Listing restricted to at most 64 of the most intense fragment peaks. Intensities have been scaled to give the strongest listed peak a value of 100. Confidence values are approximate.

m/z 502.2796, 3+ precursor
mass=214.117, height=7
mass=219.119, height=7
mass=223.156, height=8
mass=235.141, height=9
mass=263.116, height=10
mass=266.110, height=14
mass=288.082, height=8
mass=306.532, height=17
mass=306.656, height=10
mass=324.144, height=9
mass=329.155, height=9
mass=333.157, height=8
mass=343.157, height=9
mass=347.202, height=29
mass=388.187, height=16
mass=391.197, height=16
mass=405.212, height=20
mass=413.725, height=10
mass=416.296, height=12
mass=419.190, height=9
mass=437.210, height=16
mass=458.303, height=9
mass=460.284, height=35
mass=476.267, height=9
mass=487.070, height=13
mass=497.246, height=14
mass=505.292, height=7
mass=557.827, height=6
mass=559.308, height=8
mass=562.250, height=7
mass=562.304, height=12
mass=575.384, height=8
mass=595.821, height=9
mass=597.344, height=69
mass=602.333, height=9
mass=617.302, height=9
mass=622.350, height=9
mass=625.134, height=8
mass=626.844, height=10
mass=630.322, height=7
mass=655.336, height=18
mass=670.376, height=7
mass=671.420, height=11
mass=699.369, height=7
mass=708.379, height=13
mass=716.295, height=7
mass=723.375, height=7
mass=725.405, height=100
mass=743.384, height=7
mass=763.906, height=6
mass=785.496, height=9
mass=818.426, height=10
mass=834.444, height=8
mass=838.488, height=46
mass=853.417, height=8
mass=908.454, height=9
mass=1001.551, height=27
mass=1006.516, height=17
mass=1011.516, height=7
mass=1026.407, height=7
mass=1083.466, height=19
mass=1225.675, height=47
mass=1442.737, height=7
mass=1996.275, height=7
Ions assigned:
347.202: y3 +TAR
460.284: y4 +L
597.344: y5 +H
725.405: y6 +Q
838.488: y7 +L
1001.551: y8 +Y
557.827: y9^2 +L
391.197: b3 +YVQ
708.379: y6-NH3
1225.675: y10-NH3
235.141: a2
405.212: internal-QLY
Interpretation: YVQLYLQHLTAR
How sure: 0.99
Next best: none found
Molecular formula: C70H109N19O18
Matched intensity: 46%
Backbone bonds with an ion: 7 of 11
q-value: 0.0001
From protein: Lamina-associated polypeptide 2, isoforms alpha/zeta (Tmpo, Q61033)
Position in protein: 37-48
Termini: one end was not made by the enzyme
Residues whose order the peaks leave open: Y1-Q3, T10-R12

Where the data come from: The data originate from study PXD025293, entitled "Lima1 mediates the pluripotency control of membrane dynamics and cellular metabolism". Species sampled: Mus musculus. Conditions of this sample: treatment: proximity-dependent biotinylation of Lima1 interactors; extract: anti-biotin antibody enrichment of biotinylated peptides. The peptides come from proteins digested with trypsin. Acquisition was done on timsTOF Pro. The software merged each recognised isotope cluster into one peak at charge 1.